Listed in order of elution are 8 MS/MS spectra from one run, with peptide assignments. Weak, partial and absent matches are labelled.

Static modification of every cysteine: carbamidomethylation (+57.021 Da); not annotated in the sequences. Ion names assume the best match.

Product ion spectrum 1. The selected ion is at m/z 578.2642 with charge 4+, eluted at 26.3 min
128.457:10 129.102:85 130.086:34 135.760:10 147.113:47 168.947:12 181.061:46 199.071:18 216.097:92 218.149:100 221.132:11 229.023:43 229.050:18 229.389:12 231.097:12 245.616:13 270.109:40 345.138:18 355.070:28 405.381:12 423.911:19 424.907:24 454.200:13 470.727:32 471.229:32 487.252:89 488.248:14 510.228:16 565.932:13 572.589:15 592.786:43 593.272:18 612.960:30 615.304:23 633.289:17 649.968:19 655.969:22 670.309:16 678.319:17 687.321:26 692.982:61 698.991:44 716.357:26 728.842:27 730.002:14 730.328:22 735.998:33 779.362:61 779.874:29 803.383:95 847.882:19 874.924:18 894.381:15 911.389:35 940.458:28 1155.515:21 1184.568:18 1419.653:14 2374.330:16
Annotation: 129.102 -> y1-H2O; 130.086 -> y1-NH3; 147.113 -> y1; 199.071 -> b2-NH3; 216.097 -> b2; 218.149 -> y2; 270.109 -> internal PGD; 345.138 -> b3; 470.727 -> y10^2+; 471.229 -> y10^2+ M+1; 487.252 -> y5; 592.786 -> y12^2+; 612.960 -> y19^3+; 615.304 -> y7; 655.969 -> y20^3+; 698.991 -> y21^3+; 716.357 -> y8; 728.842 -> y15^2+; 779.362 -> y16^2+; 803.383 -> y9; 847.882 -> y17^2+; 940.458 -> y10; 1155.515 -> precursor^2+; 1184.568 -> y12
Putative peptide: SQEEAAHTSGQPFHSTGAPGDAK, high, 99%

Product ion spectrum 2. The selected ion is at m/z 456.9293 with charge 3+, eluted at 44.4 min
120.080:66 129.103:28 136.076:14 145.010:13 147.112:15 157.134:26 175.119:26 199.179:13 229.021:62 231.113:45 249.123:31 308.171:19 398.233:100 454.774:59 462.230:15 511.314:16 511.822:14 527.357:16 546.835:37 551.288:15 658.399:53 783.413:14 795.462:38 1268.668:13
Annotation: 120.080 -> F immonium; 175.119 -> y1; 249.123 -> a2; 398.233 -> y6^2+; 454.774 -> y7^2+; 511.314 -> y8^2+; 546.835 -> y9^2+; 658.399 -> y5; 795.462 -> y6
Putative peptide: EFAILHQNLKR, high, 99%

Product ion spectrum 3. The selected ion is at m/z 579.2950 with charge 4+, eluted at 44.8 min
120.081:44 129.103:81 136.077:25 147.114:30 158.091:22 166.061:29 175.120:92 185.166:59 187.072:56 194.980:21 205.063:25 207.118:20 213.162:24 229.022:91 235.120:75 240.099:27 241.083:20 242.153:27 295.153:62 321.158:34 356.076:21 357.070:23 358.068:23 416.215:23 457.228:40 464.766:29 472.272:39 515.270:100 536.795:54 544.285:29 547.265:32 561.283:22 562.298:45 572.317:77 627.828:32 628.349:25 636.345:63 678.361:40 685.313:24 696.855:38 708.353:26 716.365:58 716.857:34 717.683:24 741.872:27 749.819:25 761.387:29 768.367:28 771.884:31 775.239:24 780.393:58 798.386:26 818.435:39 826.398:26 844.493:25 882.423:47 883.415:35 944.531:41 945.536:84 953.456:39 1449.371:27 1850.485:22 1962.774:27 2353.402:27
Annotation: 120.081 -> b2-H2O^2+; 158.091 -> y1-NH3; 175.120 -> y1; 242.153 -> internal AGL; 472.272 -> y8^2+; 536.795 -> y9^2+; 572.317 -> y10^2+; 627.828 -> y11-NH3^2+; 636.345 -> y11^2+; 716.365 -> y12^2+; 771.884 -> y13-NH3^2+; 780.393 -> y13^2+
Putative peptide: QKEQLQQCQAEEEAGLLRR, fairly high, 90%

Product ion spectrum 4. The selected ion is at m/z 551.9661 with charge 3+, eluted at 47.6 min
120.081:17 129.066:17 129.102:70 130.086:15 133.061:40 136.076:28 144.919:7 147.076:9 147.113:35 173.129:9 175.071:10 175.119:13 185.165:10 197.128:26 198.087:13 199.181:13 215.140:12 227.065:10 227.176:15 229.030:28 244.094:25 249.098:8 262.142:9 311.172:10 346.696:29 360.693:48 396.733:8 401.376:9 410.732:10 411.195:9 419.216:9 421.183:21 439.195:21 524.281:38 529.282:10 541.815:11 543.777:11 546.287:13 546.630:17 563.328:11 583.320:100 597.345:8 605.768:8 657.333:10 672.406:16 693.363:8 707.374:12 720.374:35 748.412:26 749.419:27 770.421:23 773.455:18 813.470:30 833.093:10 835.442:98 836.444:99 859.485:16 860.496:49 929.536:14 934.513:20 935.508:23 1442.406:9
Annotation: 120.081 -> F immonium; 175.119 -> y1; 360.693 -> b6^2+; 439.195 -> internal DHVS; 546.287 -> b10^2+; 563.328 -> y4; 583.320 -> b5; 720.374 -> b6; 748.412 -> y6; 835.442 -> y7; 836.444 -> y7 M+1; 934.513 -> y8; 935.508 -> y8 M+1
Putative peptide: RLPTDHVSGQLQFR, fairly high, 90%

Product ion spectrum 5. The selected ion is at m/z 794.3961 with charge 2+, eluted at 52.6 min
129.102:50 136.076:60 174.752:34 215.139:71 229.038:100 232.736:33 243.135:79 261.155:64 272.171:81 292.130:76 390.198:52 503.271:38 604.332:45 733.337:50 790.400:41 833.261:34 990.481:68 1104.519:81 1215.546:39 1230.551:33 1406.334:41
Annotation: 129.102 -> y1-H2O; 215.139 -> a2; 243.135 -> b2; 604.332 -> y6; 790.400 -> y8; 990.481 -> y10; 1104.519 -> y11; 1215.546 -> y12-NH3
Putative peptide: ELIQNAEDAGATEVK, fairly high, 90%

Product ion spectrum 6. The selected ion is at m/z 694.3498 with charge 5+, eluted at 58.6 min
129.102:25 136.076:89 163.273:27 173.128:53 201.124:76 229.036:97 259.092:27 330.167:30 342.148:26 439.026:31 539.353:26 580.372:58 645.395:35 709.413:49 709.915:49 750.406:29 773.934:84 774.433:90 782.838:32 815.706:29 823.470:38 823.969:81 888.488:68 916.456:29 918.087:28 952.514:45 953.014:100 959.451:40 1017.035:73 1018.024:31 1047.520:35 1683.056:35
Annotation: 129.102 -> y1-H2O; 136.076 -> Y immonium; 173.128 -> y3^2+; 201.124 -> b2; 330.167 -> b3; 539.353 -> y5; 580.372 -> y11^2+; 709.413 -> y13^2+; 709.915 -> y13^2+ M+1; 773.934 -> y14^2+; 774.433 -> y14^2+ M+1; 823.470 -> y15^2+; 952.514 -> y17^2+; 953.014 -> y17^2+ M+1; 1017.035 -> y18^2+
Putative peptide: VTEGTIREEQEYEEEVEEEPRPAAKPPVVK, fairly high, 90%

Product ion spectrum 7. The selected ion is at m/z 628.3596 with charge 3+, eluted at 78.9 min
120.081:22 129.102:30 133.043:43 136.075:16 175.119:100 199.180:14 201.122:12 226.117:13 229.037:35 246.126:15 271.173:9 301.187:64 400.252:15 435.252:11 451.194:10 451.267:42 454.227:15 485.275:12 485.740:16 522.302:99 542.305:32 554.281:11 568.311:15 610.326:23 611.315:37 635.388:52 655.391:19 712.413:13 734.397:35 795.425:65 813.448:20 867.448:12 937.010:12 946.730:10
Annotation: 129.102 -> y1-H2O; 301.187 -> y3; 400.252 -> y4; 485.275 -> b5; 542.305 -> b6; 655.391 -> b7; 712.413 -> b8; 813.448 -> b9
Putative peptide: RGSAIGIGTVEESLIVPGK, fairly high, 90%

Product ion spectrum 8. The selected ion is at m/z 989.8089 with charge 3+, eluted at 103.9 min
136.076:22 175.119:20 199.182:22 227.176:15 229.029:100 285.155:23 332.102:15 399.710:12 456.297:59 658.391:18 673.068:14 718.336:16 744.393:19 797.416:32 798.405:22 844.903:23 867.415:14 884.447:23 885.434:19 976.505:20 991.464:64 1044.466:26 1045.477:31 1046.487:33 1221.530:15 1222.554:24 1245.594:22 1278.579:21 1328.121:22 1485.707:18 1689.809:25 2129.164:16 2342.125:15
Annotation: 136.076 -> Y immonium; 175.119 -> y1; 199.182 -> a2; 227.176 -> b2; 456.297 -> y4; 797.416 -> y7; 867.415 -> y8-NH3; 884.447 -> y8; 1045.477 -> y20-H2O^2+
Putative peptide: ILYLEDLDLSSSESGTTVCSPEDPALR, low, 60%

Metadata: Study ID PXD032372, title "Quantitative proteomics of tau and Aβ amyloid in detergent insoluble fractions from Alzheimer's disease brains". Sample: Homo sapiens. Experimental condition: material: frontal cortex; clinical group: Alzheimer's disease. The protease used was trypsin. The measurements used Orbitrap Eclipse as the mass spectrometer and HCD for fragmentation.